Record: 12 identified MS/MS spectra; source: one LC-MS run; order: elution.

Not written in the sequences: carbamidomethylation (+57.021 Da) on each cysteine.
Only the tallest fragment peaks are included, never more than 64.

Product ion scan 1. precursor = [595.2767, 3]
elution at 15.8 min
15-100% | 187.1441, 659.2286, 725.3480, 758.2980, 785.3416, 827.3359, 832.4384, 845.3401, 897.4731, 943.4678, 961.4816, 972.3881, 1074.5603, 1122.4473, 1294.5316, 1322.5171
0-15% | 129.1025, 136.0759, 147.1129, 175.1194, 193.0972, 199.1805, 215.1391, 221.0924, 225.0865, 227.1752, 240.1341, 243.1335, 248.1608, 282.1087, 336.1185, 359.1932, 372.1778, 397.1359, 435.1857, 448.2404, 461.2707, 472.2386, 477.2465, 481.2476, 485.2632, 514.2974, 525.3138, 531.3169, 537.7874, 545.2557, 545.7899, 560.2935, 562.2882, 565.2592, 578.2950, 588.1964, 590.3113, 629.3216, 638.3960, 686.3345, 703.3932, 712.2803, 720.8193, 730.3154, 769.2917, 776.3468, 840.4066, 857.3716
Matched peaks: y1 147.11, y2 248.16, y4 448.24, y5 562.29, y6 725.35, y11++ 720.82, y12++ 785.34, b2 215.14, b5 629.32, y1-H2O 129.10, y3-H2O 359.19, y5-NH3 545.26, y12-H2O++ 776.35, a2 187.14, imm Y 136.08
Possible sequences:
1. TIEEREWDYNAETK 99%
Precursor mass error: +1.2 ppm
Source protein: CSN8/PSMD8/EIF3K domain-containing protein (PPAR00522_LOCUS17846, A0A6U0XYY1)
Residues: 219-232

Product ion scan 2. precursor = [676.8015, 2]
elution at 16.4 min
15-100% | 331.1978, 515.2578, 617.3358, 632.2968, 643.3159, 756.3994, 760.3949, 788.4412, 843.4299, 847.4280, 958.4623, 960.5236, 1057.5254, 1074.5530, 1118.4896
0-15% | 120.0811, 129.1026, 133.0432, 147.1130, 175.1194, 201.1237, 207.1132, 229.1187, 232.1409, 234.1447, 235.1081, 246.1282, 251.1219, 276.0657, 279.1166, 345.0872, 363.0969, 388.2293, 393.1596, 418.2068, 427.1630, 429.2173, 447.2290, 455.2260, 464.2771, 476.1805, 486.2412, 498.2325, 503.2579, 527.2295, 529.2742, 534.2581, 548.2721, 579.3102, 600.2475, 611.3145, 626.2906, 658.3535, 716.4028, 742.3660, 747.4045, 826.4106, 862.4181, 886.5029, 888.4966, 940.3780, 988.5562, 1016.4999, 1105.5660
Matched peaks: y1 175.12, y2 232.14, y4 418.21, y5 515.26, y6 643.32, y7 756.40, y8 843.43, y9 958.46, y10 1118.49, b2 235.11, y5-NH3 498.23, y6-NH3 626.29, y8-NH3 826.41, a2 207.11, int(SL) 201.12, int(CD) 276.07, int(CDS-H2O) 345.09, int(CDS) 363.10, int(CDSL) 476.18, imm F 120.08, imm C(cam) 133.04
Possible sequences:
1. SFCDSLQPGEGR 99%
Precursor mass error: +4.3 ppm
Source protein: Golgi apparatus protein 1 (PPAR00522_LOCUS16388, A0A7S0YM23)
Residues: 56-67

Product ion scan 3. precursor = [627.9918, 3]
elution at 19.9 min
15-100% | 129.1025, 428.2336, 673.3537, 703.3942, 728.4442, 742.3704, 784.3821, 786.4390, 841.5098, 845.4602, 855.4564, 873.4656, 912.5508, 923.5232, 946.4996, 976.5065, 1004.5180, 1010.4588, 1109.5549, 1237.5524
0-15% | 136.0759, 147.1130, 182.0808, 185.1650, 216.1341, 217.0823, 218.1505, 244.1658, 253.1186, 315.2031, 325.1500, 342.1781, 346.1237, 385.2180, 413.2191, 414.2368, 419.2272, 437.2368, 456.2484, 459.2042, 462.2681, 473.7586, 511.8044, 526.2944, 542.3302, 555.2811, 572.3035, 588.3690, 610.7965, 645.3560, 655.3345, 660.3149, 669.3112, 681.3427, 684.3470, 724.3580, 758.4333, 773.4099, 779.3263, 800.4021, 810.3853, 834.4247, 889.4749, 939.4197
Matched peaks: y1 147.11, y2 218.15, y5 588.37, y6 703.39, y7 889.47, y8 946.50, y8++ 473.76, y9 1109.55, y9++ 555.28, y13++ 784.38, b2 216.13, b3 315.20, b7 773.41, y1-H2O 129.10, y10-H2O++ 610.80, imm Y 136.08
Possible sequences:
1. SKVLSEEYGWDKEIAK 99%
Precursor mass error: +0.8 ppm
Source protein: Elongation factor Tu, chloroplastic (PPAR00522_LOCUS3207, A0A6U0UDS7)
Residues: 619-634

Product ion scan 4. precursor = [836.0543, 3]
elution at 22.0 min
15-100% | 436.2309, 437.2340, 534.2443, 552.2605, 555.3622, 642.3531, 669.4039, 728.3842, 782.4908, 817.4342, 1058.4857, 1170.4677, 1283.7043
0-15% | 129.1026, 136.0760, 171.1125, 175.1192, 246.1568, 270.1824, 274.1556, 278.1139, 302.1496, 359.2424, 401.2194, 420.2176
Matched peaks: y1 175.12, y2 246.16, y3 359.24, y5 555.36, y6 669.40, y7 782.49, y12 1283.70, y12++ 642.35, y14++ 728.38, y21++ 1058.49, b3 278.11, int(LG) 171.11, imm Y 136.08
Possible sequences:
1. GGYLGDSDNGDGDGSDNKLNPVIAR 90%
Precursor mass error: +1.7 ppm
Source protein: DNA-directed RNA polymerase I subunit rpa49 (PPAR00522_LOCUS1616, A0A7S0URT1)
Residues: 280-304

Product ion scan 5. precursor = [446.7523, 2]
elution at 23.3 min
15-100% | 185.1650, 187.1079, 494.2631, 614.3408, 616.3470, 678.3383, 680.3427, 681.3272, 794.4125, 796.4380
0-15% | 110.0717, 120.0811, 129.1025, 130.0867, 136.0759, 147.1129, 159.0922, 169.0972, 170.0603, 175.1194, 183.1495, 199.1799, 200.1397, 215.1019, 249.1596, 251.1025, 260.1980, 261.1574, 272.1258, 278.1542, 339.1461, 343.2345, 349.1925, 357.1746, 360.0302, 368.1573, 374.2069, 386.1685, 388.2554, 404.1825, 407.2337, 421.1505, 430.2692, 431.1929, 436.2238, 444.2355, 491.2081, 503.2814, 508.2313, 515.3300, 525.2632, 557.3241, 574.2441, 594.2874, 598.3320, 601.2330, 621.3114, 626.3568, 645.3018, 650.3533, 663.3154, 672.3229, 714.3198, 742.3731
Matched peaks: y1 147.11, y2 260.20, y3 407.23, y4 494.26, y5 680.34, y1-H2O 129.10, y1-NH3 130.09, y3-CH4SO 343.23, y4-CH4SO 430.27, y5-CH4SO 616.35, y5-NH3 663.32, a2 185.17, imm W 159.09
Possible sequences:
1. VIWSM[Oxidation]IK 90%
Precursor mass error: +1.4 ppm
Source protein: Isopropylmalate dehydrogenase-like domain-containing protein (PPAR00522_LOCUS9329, A0A7S0V153)
Residues: 45-51

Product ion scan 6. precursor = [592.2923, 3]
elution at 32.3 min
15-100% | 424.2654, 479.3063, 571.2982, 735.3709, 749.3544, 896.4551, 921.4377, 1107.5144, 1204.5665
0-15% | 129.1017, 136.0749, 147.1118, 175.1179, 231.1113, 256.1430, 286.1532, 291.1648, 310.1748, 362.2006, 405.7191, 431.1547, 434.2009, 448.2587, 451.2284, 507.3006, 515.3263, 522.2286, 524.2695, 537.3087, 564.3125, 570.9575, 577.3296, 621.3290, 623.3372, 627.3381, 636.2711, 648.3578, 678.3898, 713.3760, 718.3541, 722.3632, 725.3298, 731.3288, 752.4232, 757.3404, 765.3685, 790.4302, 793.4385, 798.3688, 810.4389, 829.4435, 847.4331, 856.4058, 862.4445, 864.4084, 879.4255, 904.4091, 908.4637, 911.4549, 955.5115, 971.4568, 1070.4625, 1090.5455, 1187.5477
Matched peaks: y1 175.12, y3 451.23, y4 564.31, y5 621.33, y6 735.37, y7 864.41, y8 921.44, y9 1107.51, y10 1204.57, b4 424.27, b5 571.30, b5++ 286.15, b8 911.45, y3-NH3 434.20, y6-NH3 718.35, y8-NH3 904.41, y10-NH3 1187.55, b5-CH4SO 507.30, b7-CH4SO 790.43, precursor-CH4SO+++ 570.96
Possible sequences:
1. RLPGM[Oxidation]PWGENGLFER 99%
Precursor mass error: -3.9 ppm
Source protein: Uncharacterized protein (PPAR00522_LOCUS7247, A0A7S0YDU0)
Residues: 92-106
Probable second peptide in the scan: TPAGDKLDLILNCASGK, 3+, precursor 591.64. Ions: y1 147.11, y3 291.16, y4 362.20, y5 522.23, y6 636.27, y7 749.35, y8 862.44, y10 1090.55

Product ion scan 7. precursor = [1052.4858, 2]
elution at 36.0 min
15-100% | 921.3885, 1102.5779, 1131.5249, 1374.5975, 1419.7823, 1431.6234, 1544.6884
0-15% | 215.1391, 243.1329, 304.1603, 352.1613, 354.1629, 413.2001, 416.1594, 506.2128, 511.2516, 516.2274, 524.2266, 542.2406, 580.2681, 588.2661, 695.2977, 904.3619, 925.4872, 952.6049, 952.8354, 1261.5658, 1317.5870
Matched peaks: y2 304.16, y4 580.27, y5 695.30, y7 921.39, y9 1131.52, y11 1317.59, y12 1374.60, y13 1431.62, b2 243.13, y7-NH3 904.36, b3-H2O 354.16, b5-H2O 542.24, a2 215.14
Possible sequences:
1. ELESTLGGGEPLPEDFEER 99%
Precursor mass error: -3.5 ppm
Source protein: Aminoglycoside phosphotransferase domain-containing protein (PPAR00522_LOCUS1400, A0A7S0Y9Z9)
Residues: 146-164

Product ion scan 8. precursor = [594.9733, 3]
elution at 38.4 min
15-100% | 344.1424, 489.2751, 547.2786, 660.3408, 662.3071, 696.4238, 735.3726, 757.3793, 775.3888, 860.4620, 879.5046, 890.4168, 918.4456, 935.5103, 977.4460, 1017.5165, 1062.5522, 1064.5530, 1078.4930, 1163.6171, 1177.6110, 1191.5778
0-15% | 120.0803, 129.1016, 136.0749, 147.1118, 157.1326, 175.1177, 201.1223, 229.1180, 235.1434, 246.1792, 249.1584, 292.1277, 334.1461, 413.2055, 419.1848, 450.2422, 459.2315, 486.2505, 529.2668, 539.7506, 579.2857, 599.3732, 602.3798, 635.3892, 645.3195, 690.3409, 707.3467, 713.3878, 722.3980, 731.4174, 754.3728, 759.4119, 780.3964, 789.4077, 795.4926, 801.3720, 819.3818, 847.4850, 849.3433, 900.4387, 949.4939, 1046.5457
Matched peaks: y1 147.11, y2 246.18, y5 602.38, y6 731.42, y8 935.51, y9 1064.55, y10 1163.62, b2 229.12, b3 344.14, y1-H2O 129.10, y9-H2O 1046.55, a2 201.12, int(EIKD) 486.25, imm F 120.08, imm Y 136.07
Possible sequences:
1. LDDLYVEGFEIKDVK 99%
Precursor mass error: -6.0 ppm
Source protein: K Homology domain-containing protein (PPAR00522_LOCUS13757, A0A7S0V6H5)
Residues: 125-139

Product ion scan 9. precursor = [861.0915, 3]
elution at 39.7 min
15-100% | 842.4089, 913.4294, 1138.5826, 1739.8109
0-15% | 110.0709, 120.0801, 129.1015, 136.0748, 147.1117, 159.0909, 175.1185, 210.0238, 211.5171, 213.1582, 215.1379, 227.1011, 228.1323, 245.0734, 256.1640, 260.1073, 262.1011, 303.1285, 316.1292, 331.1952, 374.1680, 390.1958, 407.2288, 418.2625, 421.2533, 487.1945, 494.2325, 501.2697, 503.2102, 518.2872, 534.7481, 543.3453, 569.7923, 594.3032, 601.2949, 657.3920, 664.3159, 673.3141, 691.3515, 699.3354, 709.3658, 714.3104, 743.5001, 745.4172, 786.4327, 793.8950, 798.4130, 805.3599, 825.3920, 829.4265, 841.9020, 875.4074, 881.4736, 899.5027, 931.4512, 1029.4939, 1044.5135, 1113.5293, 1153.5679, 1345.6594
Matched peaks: y1 175.12, y3 421.25, y5 699.34, y6 798.41, y7 913.43, y9 1138.58, y9++ 569.79, y18++ 1113.53, b7 842.41, b9++ 534.75, b7-NH3 825.39, int(PE) 227.10, int(NL) 228.13, int(PEF) 374.17, int(GYEH) 487.19, int(PEFE) 503.21, imm H 110.07, imm F 120.08, imm Y 136.07
Possible sequences:
1. KNLGYEHPEFEVPKDVYDVFR 90%
Precursor mass error: -4.7 ppm
Source protein: Transketolase (PPAR00522_LOCUS13317, A0A7S0V5K1)
Residues: 331-351

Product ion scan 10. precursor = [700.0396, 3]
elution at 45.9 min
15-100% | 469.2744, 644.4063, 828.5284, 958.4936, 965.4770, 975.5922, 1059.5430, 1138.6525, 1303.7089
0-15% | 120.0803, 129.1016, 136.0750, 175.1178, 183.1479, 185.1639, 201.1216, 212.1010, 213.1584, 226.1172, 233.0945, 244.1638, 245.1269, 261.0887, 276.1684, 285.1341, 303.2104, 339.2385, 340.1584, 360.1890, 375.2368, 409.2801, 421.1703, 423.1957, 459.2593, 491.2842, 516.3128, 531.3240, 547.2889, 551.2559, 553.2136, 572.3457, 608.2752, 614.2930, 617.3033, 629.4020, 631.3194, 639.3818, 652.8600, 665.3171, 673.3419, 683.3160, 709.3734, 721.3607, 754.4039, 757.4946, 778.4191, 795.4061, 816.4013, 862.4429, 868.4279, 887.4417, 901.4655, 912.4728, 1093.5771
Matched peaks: y1 175.12, y5 551.26, y6 608.28, y7 721.36, y8 868.43, y9 965.48, y10 1093.58, y10++ 547.29, y12 1303.71, y16++ 862.44, b2 276.17, b3 375.24, b7 795.41, int(PLK) 339.24, int(FSAD) 421.17, imm F 120.08
Possible sequences:
1. FKVFSADPLKPFIGGGFDR 99%
Precursor mass error: -3.7 ppm
Source protein: Probable acetate kinase (PPAR00522_LOCUS19293, A0A7S0VF08)
Residues: 24-42

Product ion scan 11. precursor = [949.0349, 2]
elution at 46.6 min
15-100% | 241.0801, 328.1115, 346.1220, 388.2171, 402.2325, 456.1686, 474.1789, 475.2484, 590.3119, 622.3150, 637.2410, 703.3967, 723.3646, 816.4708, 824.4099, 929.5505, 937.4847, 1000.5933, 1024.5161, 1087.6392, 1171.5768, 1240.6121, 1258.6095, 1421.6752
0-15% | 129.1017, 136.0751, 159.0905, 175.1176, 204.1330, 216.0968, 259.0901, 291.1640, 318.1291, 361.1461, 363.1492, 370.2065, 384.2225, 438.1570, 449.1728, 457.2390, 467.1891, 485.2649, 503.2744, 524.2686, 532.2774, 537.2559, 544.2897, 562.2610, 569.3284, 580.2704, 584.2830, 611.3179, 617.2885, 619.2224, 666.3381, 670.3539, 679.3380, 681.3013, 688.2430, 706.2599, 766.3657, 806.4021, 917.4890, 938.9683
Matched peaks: y2 204.13, y4 402.23, y5 503.27, y6 590.31, y7 703.40, y8 816.47, y9 929.55, y10 1000.59, y11 1087.64, y1-H2O 129.10, y4-H2O 384.22, y5-H2O 485.26, b8-H2O 679.34, int(PSLSAL) 569.33
Possible sequences:
1. IVEGGGPSLSALILSTPTGK 90%
Precursor mass error: -0.8 ppm

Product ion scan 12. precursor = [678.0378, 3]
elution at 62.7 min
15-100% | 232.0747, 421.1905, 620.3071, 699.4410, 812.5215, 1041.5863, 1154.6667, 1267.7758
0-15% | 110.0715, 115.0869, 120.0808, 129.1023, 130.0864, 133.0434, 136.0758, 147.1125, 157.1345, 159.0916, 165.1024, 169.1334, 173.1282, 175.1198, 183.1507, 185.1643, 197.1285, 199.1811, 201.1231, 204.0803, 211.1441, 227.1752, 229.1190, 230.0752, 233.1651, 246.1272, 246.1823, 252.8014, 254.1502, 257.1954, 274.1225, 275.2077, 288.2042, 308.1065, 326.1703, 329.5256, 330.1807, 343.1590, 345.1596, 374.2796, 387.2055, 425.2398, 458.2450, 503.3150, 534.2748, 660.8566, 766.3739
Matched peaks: y1 147.11, y2 275.21, y3 374.28, y4 503.32, y6 699.44, y7 812.52, y9 1041.59, y10 1154.67, y11 1267.78, b2 232.07, b3 345.16, b4 458.25, y1-H2O 129.10, y1-NH3 130.09, y2-H2O 257.20, a2 204.08, int(PV-CO) 169.13, int(LP-CO) 183.15, int(PV) 197.13, int(LL-CO) 199.18, int(DL-CO) 201.12, int(LP) 211.14, int(LL) 227.18, int(DL) 229.12, int(ND) 230.08, int(CL-CO) 246.13, int(CL) 274.12, int(FC) 308.11, int(DLP) 326.17, int(LND) 343.16, int(CLL) 387.21, int(LFC) 421.19, int(DLPV) 425.24, int(CLLF) 534.27, imm F 120.08, imm C(cam) 133.04
Possible sequences:
1. ACLLFCLLNDLPVEVKK 99%
Precursor mass error: +0.9 ppm
Source protein: GST N-terminal domain-containing protein (PPAR00522_LOCUS17437, A0A7S0VEM9)
Residues: 16-32

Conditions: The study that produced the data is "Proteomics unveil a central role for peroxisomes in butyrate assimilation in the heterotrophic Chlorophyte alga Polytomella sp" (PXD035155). The sample is from Polytomella sp. SAG 198.80. Sample conditions: strain: SAG 198.80; material: cells; medium: HAP medium with acetate (1 gC/L); time: exponential growth phase. Digestion was done with trypsin. These spectra were measured on Q Exactive HF.